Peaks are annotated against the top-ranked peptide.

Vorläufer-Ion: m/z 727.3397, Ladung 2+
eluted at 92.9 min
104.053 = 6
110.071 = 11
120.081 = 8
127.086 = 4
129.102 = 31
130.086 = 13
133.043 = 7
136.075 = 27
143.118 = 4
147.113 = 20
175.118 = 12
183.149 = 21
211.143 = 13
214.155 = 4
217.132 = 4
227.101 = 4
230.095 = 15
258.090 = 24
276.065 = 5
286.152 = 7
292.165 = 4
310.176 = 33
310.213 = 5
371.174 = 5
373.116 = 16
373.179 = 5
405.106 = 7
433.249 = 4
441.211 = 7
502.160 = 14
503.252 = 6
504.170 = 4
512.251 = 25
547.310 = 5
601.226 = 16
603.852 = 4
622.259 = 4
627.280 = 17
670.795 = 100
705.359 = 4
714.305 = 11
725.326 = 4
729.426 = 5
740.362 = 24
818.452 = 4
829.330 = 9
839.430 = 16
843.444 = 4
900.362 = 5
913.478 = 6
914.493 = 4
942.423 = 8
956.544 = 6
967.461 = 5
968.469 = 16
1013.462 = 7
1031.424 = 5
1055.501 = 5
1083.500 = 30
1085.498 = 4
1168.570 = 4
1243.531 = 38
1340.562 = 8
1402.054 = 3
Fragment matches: 147.113 [y1 +K] | 310.176 [y2 +Y] | 441.211 [y3 +M] | 512.251 [y4 +A] | 627.280 [y5 +D] | 740.362 [y6 +I] | 839.430 [y7 +V] | 968.469 [y8 +E] | 1083.500 [y9 +D] | 1243.531 [y10 +C(cam)] | 622.259 [y10++] | 1340.562 [y11 +P] | 670.795 [y11++] | 211.143 [b2 +IP] | 371.174 [b3 +C(cam)] | 714.305 [b6 +DEV] | 942.423 [b8 +ID] | 1013.462 [b9 +A] | 129.102 [y1-H2O] | 130.086 [y1-NH3] | 292.165 [y2-H2O] | 183.149 [a2] | 230.095 [internal-PC(cam)-CO] | 258.090 [internal-PC(cam)] | 276.065 [internal-C(cam)D] | 373.116 [internal-PC(cam)D] | 405.106 [internal-C(cam)DE] | 502.160 [internal-PC(cam)DE] | 504.170 [internal-C(cam)DEV] | 601.226 [internal-PC(cam)DEV] | 104.053 [Imm-M] | 133.043 [Imm-C(cam)] | 136.075 [Imm-Y]
Proposed peptide: IPC(cam)DEVIDAMYK
Probability: 99%
Other candidates: nothing close
Modified residues: carbamidomethylation on C3; Calculated monoisotopic mass: 1452.6629 Da; Share of listed intensity explained: 78%; Cleavages seen: 11 of 11; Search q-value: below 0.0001; Taxon: Bacillus atrophaeus; Precursor neutral mass: 1452.665 Da; Residues the ladder does not order: none

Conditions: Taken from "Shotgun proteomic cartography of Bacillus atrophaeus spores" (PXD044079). Organism: Bacillus atrophaeus ATCC 9372. Conditions of this sample: strain: ATCC 9372; material: spores; extract: SDS-PAGE single band, trypsin digest. Proteins were proteolysed with trypsin. The data come from Q Exactive HF.